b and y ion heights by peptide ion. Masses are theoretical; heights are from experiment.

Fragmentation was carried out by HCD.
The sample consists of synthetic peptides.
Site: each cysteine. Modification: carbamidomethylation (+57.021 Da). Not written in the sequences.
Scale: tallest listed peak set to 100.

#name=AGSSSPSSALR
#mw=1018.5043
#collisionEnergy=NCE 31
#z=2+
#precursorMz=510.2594
129.066=7% = b2
175.119=4% = y1
216.098=9% = b3
288.203=2% = y2
303.130=2% = b4
315.682=19% = y6++
359.198=6% = y7++
359.240=2% = y3
390.162=3% = b5
446.272=3% = y4
533.304=9% = y5
630.357=100% = y6
717.389=28% = y7
804.421=16% = y8
891.453=6% = y9
948.474=2% = y10

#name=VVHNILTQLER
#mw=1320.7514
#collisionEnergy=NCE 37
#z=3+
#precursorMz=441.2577
175.119=78% = y1
199.144=3% = b2
225.627=2% = b4++
304.162=36% = y2
336.203=55% = b3
417.246=70% = y3
450.246=96% = b4
545.304=52% = y4
562.315=2% = y9++
563.330=62% = b5
646.352=100% = y5
676.414=7% = b6
759.436=7% = y6
872.520=2% = y7
986.563=4% = y8

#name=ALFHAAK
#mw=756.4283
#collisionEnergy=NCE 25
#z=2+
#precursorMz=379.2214
147.113=21% = y1
185.128=27% = b2
213.627=2% = y4++
218.150=5% = y2
287.161=22% = y5++
289.187=21% = y3
343.703=28% = y6++
426.246=32% = y4
469.256=4% = b4
540.293=8% = b5
573.314=100% = y5
611.330=7% = b6
686.398=9% = y6

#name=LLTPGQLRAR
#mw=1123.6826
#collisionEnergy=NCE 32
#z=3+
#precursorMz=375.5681
175.119=13% = y1
227.175=15% = b2
246.156=5% = y2
322.204=2% = y5++
328.223=1% = b3
350.714=14% = y6++
399.241=100% = y7++
402.257=1% = y3
449.764=51% = y8++
506.307=14% = y9++
515.341=2% = y4
643.400=1% = y5
700.421=5% = y6
797.474=4% = y7